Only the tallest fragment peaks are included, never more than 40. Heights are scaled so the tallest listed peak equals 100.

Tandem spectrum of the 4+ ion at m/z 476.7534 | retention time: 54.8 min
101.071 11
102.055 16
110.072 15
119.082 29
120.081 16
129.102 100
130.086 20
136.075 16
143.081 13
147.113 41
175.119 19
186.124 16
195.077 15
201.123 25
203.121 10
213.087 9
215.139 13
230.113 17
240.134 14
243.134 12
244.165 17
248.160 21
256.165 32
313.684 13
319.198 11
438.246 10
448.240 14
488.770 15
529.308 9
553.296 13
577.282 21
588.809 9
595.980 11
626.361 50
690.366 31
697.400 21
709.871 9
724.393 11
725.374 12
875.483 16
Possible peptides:
  TQQKLEEATGKLEEATK	confident, 99%
Formula: C80H138N22O31 | Monoisotopic mass: 1902.9898 Da | Intensity explained: 48% | Bond coverage: 11 of 16 | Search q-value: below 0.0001 | Protein match: Tropomyosin (DPMN_114642, A0A9D4QRY0) | Protein positions: 102-118 | Precursor neutral mass: 1902.984 Da
Annotated peaks:
101.071 11 immonium Q
102.055 16 immonium E
110.072 15 ?
119.082 29 ?
120.081 16 ?
129.102 100 y1-18
130.086 20 y1-17
136.075 16 ?
143.081 13 ?
147.113 41 y1
175.119 19 ?
186.124 16 ?
195.077 15 ?
201.123 25 ?
203.121 10 ?
213.087 9 b2-17
215.139 13 ?
230.113 17 b2
240.134 14 ?
243.134 12 ?
244.165 17 ?
248.160 21 y2
256.165 32 ?
313.684 13 ?
319.198 11 y3
438.246 10 y8^2
448.240 14 y4
488.770 15 y9^2
529.308 9 ?
553.296 13 ?
577.282 21 y5
588.809 9 y11^2
595.980 11 ?
626.361 50 ?
690.366 31 y6
697.400 21 ?
709.871 9 y13^2
724.393 11 ?
725.374 12 ?
875.483 16 y8

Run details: Taxonomy: Dreissena rostriformis bugensis. Digestive gland lysed in urea/thiourea/CHAPS buffer, sonicated, reduced, alkylated and trypsin-digested in solution; nano-LC on PepMap C18 (50 cm) with 170 min gradient; Q Exactive HF-X data-dependent acquisition, top 15. Sample conditions: material: digestive gland. Proteolysis: trypsin. For these measurements the instrument was Q Exactive HF-X.